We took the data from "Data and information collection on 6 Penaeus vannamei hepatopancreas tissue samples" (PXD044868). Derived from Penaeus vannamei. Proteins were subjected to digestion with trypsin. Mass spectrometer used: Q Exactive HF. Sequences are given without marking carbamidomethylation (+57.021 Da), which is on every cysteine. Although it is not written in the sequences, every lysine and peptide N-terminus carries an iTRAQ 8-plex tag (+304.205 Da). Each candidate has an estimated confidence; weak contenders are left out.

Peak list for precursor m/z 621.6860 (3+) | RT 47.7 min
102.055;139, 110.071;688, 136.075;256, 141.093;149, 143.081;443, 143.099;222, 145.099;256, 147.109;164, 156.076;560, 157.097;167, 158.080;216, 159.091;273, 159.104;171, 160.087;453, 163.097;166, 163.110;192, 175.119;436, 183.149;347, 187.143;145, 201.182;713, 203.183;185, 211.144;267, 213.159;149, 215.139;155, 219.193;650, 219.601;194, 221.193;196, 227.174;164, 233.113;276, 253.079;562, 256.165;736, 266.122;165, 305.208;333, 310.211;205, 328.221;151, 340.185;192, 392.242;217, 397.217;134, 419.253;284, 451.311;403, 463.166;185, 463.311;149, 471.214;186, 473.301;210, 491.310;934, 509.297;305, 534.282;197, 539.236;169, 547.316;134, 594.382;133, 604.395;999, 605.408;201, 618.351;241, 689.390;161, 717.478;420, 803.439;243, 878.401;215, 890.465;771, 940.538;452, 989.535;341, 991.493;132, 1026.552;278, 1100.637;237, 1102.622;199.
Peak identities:
156.08,y1 +H
397.22,y3 +QI
534.28,y4 +H
392.24,b1 +S
491.31,b2 +V
604.40,b3 +I
717.48,b4 +L
473.30,b2-H2O
463.31,a2
340.19,int. PLE
539.24,int. LCHQ
102.06,imm(E)
110.07,imm(H)
Leading candidate: SVILPLELCHQIH, probability 99%
Calculated monoisotopic mass: 1862.0391 Da
Precursor mass error: -1.6 ppm
Intensity explained: 26%
Bond coverage: 7 of 12
Protein match: Smr domain-containing protein (C7M84_009522, A0A423T6H9)
Taxon: Penaeus vannamei
Measured neutral mass: 1862.036 Da
Termini: one end was not made by the enzyme